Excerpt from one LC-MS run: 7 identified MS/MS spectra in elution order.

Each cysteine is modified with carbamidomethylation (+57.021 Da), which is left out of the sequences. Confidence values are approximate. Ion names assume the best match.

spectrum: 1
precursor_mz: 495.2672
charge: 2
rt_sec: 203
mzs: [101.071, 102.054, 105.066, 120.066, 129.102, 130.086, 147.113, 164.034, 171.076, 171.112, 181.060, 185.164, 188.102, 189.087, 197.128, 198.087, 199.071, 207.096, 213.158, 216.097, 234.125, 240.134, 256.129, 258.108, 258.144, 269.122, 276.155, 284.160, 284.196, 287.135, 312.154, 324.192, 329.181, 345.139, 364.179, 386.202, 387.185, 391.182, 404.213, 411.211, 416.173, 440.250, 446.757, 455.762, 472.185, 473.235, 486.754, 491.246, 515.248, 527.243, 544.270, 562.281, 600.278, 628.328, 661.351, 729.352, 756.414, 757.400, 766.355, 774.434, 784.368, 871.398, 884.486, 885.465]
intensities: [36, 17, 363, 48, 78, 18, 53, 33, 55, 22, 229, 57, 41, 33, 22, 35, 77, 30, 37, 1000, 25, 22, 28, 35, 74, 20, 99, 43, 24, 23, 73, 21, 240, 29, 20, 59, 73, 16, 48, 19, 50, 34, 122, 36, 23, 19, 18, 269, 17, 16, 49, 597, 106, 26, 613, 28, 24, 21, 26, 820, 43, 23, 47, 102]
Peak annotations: 216.097 [b2], 774.434 [y7], 661.351 [y6], 562.281 [y5], 491.246 [y4], 329.181 [b3], 885.465 [y8-NH3], 276.155 [y2], 129.102 [y1-H2O], 199.071 [b2-NH3], 258.144 [y2-H2O], 387.185 [y3-NH3], 312.154 [b3-NH3], 386.202 [y3-H2O], 185.164 [internal-LV-CO], 147.113 [y1], 416.173 [internal-ASQE], 544.270 [y5-H2O], 404.213 [y3], 884.486 [y8-H2O], 188.102 [a2], 213.158 [internal-LV], 101.071 [imm(Q)], 258.108 [internal-QE], 198.087 [b2-H2O], 345.139 [internal-SQE], 284.196 [internal-LVA], 287.135 [internal-ASQ], 171.112 [internal-VA], 269.122 [internal-ASQ-H2O], 473.235 [y4-H2O], 486.754 [parent-NH3++], 130.086 [y1-NH3], 102.054 [imm(E)]
Interpretation: SQLVASQEK
Conf.: almost certain, 99%

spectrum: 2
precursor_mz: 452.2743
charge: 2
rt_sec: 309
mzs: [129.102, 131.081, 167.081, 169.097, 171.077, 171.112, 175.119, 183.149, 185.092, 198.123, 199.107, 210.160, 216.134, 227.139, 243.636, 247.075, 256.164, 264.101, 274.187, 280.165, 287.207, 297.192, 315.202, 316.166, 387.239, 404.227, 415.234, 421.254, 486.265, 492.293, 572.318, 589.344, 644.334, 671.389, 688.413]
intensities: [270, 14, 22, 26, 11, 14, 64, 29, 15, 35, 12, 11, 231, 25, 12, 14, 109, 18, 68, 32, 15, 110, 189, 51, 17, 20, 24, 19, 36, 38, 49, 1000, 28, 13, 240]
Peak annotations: 589.344 [y5], 688.413 [y6], 216.134 [b2], 315.202 [b3], 297.192 [b3-H2O], 274.187 [y2], 175.119 [y1], 316.166 [internal-PAF], 572.318 [y5-NH3], 492.293 [y4], 198.123 [b2-H2O], 169.097 [internal-PA], 415.234 [internal-VPAF], 404.227 [y3-NH3], 421.254 [y3], 287.207 [a3], 671.389 [y6-NH3], 199.107 [b2-NH3]
Interpretation: SKVPAFVR
Conf.: almost certain, 99%

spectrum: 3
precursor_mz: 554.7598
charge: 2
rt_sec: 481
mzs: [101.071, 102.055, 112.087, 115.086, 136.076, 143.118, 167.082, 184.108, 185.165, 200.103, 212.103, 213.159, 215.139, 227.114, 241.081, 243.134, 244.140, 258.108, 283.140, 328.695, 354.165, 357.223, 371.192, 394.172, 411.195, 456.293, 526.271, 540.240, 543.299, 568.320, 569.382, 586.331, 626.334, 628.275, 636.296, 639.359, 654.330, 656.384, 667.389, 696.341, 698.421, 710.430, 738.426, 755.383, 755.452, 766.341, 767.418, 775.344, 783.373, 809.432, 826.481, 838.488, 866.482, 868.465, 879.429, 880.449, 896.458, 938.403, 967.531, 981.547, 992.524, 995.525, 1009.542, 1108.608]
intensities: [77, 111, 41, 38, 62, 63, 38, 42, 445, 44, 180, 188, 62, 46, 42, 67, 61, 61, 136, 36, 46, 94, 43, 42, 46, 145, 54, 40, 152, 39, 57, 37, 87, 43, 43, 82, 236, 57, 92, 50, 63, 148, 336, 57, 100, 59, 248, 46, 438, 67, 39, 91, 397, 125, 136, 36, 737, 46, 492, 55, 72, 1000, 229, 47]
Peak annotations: 143.118 [a2], 136.076 [imm(Y)], 775.344 [y6], 938.403 [y7], 628.275 [y5]
Interpretation: AVYFACYSK
Conf.: highly likely, 90%

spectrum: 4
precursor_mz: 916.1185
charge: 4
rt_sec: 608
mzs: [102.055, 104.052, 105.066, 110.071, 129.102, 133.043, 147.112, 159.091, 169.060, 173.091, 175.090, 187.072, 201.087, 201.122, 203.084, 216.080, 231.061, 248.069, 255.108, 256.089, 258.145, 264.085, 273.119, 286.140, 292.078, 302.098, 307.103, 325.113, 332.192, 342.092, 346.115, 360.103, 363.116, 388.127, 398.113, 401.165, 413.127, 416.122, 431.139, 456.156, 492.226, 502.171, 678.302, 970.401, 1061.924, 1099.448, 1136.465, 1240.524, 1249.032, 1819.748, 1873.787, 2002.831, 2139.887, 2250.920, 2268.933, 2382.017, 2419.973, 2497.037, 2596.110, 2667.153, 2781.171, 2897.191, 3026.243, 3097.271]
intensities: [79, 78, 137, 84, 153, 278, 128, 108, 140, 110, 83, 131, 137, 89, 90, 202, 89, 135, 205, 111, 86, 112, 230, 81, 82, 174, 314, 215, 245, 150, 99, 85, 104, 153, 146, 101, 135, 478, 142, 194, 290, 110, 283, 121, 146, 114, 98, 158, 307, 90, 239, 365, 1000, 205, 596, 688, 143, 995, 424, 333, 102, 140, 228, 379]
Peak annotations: 2139.887 [y16], 2497.037 [y19], 2382.017 [y18], 2268.933 [y17], 416.122 [b4-H2O], 2596.110 [y20], 3097.271 [y25], 2002.831 [y15], 2667.153 [y21], 1249.032 [y19++], 492.226 [y4], 678.302 [y5], 133.043 [imm(C(cam))], 332.192 [y3], 1873.787 [y14], 3026.243 [y24], 2250.920 [y17-H2O], 302.098 [internal-DDA], 129.102 [y1-H2O], 342.092 [internal-EDD-H2O], 431.139 [internal-AEDD], 2897.191 [y23], 169.060 [b2-H2O], 201.087 [internal-AE], 248.069 [internal-SC], 187.072 [b2], 147.112 [y1], 970.401 [y7], 1099.448 [y8], 264.085 [internal-CM-CO], 256.089 [b3-H2O], 173.091 [internal-AE-CO], 159.091 [imm(W)], 363.116 [internal-CMA], 401.165 [internal-DDAV], 346.115 [internal-CGQ], 203.084 [internal-MA], 231.061 [internal-DD], 258.145 [y2-NH3], 360.103 [internal-EDD], 110.071 [imm(H)], 175.090 [internal-MA-CO], 292.078 [internal-CM], 286.140 [internal-DAV], 102.055 [a1], 104.052 [imm(M)]
Interpretation: EGSCMAEDDAVDIEHENNNRFEEYEWCGQK
Conf.: almost certain, 99%

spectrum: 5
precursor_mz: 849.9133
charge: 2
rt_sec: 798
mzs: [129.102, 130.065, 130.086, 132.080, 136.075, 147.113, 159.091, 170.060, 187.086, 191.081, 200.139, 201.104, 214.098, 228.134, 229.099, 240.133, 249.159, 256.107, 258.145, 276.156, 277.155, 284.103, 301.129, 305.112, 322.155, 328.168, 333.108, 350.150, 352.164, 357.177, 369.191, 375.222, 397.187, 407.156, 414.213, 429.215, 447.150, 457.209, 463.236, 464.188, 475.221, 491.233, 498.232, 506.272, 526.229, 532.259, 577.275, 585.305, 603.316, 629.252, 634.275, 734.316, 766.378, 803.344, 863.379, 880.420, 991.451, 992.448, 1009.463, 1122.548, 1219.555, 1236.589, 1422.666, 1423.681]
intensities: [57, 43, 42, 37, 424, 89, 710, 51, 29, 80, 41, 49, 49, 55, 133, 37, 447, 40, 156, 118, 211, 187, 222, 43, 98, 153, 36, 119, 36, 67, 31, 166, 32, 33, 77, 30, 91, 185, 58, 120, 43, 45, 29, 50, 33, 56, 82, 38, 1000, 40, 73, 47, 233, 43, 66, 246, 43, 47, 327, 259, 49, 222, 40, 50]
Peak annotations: 603.316 [y5], 159.091 [imm(W)], 249.159 [a2], 136.075 [imm(Y)], 1009.463 [y8], 1122.548 [y9], 880.420 [y7], 766.378 [y6], 301.129 [internal-WN], 1236.589 [y10], 277.155 [b2], 457.209 [internal-PMVE], 375.222 [y3], 258.145 [y2-H2O], 328.168 [internal-PMV], 229.099 [internal-PM], 464.188 [internal-YWN], 350.150 [internal-YW], 276.156 [y2], 322.155 [internal-YW-CO], 147.113 [y1], 577.275 [b4], 414.213 [internal-WNL], 357.177 [internal-NLE], 463.236 [b3], 129.102 [y1-H2O], 228.134 [internal-NL], 1423.681 [b11], 1219.555 [y10-NH3], 201.104 [internal-PM-CO], 992.448 [y8-H2O iso1], 491.233 [internal-YPMV], 991.451 [y8-H2O], 130.086 [y1-NH3], 200.139 [internal-NL-CO], 1422.666 [y11], 585.305 [y5-H2O], 407.156 [internal-ENY]
Interpretation: IYWNLENYPMVEK
Conf.: almost certain, 99%

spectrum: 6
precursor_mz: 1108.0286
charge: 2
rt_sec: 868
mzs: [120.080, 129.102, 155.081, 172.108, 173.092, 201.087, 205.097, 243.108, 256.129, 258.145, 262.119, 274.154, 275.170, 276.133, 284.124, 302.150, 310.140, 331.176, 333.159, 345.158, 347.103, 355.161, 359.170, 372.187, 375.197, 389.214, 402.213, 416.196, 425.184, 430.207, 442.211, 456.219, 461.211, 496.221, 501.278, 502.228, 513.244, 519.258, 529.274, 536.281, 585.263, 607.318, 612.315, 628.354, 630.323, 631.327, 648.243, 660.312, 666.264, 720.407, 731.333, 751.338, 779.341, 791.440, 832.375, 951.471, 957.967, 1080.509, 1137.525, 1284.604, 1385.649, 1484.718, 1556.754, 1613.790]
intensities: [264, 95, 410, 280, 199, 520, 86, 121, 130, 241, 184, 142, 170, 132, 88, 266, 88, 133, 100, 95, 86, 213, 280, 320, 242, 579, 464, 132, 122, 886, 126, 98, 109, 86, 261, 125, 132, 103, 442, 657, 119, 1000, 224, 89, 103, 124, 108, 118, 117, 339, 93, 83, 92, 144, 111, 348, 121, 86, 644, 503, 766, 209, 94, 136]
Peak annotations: 607.318 [y5], 430.207 [internal-PGFGA], 1385.649 [y12], 536.281 [y4], 1137.525 [y10], 389.214 [y3], 201.087 [b2], 1284.604 [y11], 529.274 [internal-PGFGAV], 155.081 [internal-PG], 951.471 [y8], 720.407 [y6], 372.187 [y3-NH3], 359.170 [internal-PGFG], 302.150 [internal-PGF], 120.080 [imm(F)], 258.145 [y2-NH3], 1484.718 [y13], 173.092 [a2], 262.119 [internal-FN], 275.170 [y2], 791.440 [y7], 276.133 [internal-FGA], 416.196 [internal-CALA], 256.129 [internal-TPG], 243.108 [internal-NQ], 585.263 [b6-H2O], 461.211 [internal-AFNQ], 519.258 [y4-NH3], 129.102 [y1-H2O], 345.158 [internal-CAL], 731.333 [b8], 284.124 [b3-H2O], 1080.509 [y9], 205.097 [internal-GF], 347.103 [internal-GEC]
Interpretation: AETPGFGAVTFGECALAFNQK
Conf.: almost certain, 99%

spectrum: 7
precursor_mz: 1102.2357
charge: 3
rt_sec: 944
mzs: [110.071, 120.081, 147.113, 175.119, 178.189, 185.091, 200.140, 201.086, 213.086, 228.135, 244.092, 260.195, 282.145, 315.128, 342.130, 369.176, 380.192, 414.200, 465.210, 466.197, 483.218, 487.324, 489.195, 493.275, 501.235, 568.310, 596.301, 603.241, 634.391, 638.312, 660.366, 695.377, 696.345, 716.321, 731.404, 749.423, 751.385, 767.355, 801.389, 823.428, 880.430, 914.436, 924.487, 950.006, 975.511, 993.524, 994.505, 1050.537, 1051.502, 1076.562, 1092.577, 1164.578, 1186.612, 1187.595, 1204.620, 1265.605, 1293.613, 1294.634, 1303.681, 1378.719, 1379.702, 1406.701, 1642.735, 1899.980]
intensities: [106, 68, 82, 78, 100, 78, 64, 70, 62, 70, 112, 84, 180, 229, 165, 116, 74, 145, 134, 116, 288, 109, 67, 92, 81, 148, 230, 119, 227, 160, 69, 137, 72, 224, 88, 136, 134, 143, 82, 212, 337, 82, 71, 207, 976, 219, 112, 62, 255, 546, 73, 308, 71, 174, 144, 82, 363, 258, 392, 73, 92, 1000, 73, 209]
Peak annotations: 1406.701 [b13], 975.511 [y8], 1076.562 [y9], 1303.681 [y11], 1293.613 [b12], 1164.578 [b11], 483.218 [internal-PPSSN], 1051.502 [b10], 596.301 [internal-PPSSNI], 315.128 [b4], 634.391 [y5], 716.321 [internal-PEDFNL], 950.006 [y17++], 282.145 [internal-PPS], 1187.595 [y10-NH3], 342.130 [internal-PED], 638.312 [b12-H2O++], 414.200 [b5], 1204.620 [y10], 749.423 [y6], 603.241 [internal-PEDFN], 369.176 [internal-PPSS], 244.092 [b3], 487.324 [y4], 110.071 [imm(H)], 493.275 [internal-HLEL], 731.404 [y6-H2O], 260.195 [y2], 147.113 [y1], 914.436 [b9], 185.091 [internal-PS], 380.192 [internal-HLE], 1378.719 [a13], 1186.612 [y10-H2O], 201.086 [internal-EA], 228.135 [internal-QV], 120.081 [imm(F)], 489.195 [internal-PEDF], 200.140 [internal-QV-CO]
Interpretation: GGEAVLCQVHLELPPSSNIVQTPEDFNLLK
Conf.: almost certain, 99%

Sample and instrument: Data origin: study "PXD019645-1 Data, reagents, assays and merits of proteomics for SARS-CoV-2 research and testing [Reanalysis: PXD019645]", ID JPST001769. Protein cleavage by trypsin. Acquisition instrument: Orbitrap Fusion Lumos.